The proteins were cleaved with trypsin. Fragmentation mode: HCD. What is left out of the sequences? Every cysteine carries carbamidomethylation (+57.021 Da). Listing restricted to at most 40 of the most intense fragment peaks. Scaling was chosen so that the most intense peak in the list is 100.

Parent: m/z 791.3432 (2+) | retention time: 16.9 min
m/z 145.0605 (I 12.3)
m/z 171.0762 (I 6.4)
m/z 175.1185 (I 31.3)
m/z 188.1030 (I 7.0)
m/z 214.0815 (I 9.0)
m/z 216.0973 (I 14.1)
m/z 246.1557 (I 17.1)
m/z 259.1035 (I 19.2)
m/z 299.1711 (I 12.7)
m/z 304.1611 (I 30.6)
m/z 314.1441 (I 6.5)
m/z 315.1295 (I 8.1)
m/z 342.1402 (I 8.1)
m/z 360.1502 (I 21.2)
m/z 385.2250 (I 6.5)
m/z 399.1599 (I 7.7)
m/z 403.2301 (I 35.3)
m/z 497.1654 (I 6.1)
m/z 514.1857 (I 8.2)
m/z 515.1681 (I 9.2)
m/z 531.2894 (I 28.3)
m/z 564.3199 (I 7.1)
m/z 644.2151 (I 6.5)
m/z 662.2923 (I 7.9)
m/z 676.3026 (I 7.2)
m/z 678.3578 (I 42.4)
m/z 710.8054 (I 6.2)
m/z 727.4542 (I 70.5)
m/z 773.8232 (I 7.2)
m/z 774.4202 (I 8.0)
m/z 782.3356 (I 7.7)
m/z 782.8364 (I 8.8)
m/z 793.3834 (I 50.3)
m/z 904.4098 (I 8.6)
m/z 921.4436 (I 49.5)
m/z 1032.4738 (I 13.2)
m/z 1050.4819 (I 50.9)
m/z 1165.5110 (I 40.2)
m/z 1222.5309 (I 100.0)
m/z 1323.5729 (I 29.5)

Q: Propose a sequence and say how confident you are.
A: SGNTGDEQDFQVER
P(correct): 0.99
Runners-up: none in contention

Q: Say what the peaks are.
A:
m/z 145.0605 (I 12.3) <b2>
m/z 171.0762 (I 6.4) <?>
m/z 175.1185 (I 31.3) <y1>
m/z 188.1030 (I 7.0) <internal-NT-28>
m/z 214.0815 (I 9.0) <?>
m/z 216.0973 (I 14.1) <internal-NT>
m/z 246.1557 (I 17.1) <?>
m/z 259.1035 (I 19.2) <b3>
m/z 299.1711 (I 12.7) <?>
m/z 304.1611 (I 30.6) <y2>
m/z 314.1441 (I 6.5) <?>
m/z 315.1295 (I 8.1) <?>
m/z 342.1402 (I 8.1) <b4-18>
m/z 360.1502 (I 21.2) <b4>
m/z 385.2250 (I 6.5) <?>
m/z 399.1599 (I 7.7) <b5-18>
m/z 403.2301 (I 35.3) <y3>
m/z 497.1654 (I 6.1) <?>
m/z 514.1857 (I 8.2) <b6-18>
m/z 515.1681 (I 9.2) <b6-17>
m/z 531.2894 (I 28.3) <y4>
m/z 564.3199 (I 7.1) <?>
m/z 644.2151 (I 6.5) <b7-17>
m/z 662.2923 (I 7.9) <y11^2>
m/z 676.3026 (I 7.2) <?>
m/z 678.3578 (I 42.4) <y5>
m/z 710.8054 (I 6.2) <y12-17^2>
m/z 727.4542 (I 70.5) <?>
m/z 773.8232 (I 7.2) <?>
m/z 774.4202 (I 8.0) <?>
m/z 782.3356 (I 7.7) <parent-18^2>
m/z 782.8364 (I 8.8) <parent-17^2>
m/z 793.3834 (I 50.3) <y6>
m/z 904.4098 (I 8.6) <y7-17>
m/z 921.4436 (I 49.5) <y7>
m/z 1032.4738 (I 13.2) <y8-18>
m/z 1050.4819 (I 50.9) <y8>
m/z 1165.5110 (I 40.2) <y9>
m/z 1222.5309 (I 100.0) <y10>
m/z 1323.5729 (I 29.5) <y11>

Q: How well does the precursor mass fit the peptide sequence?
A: Error +1.0 ppm vs. calculated m/z 791.3424.

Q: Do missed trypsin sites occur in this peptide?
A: Zero.

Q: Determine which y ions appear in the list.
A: y1, y2, y3, y4, y5, y6, y7, y8, y9, y10 and y11.

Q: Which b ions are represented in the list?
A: b2, b3 and b4.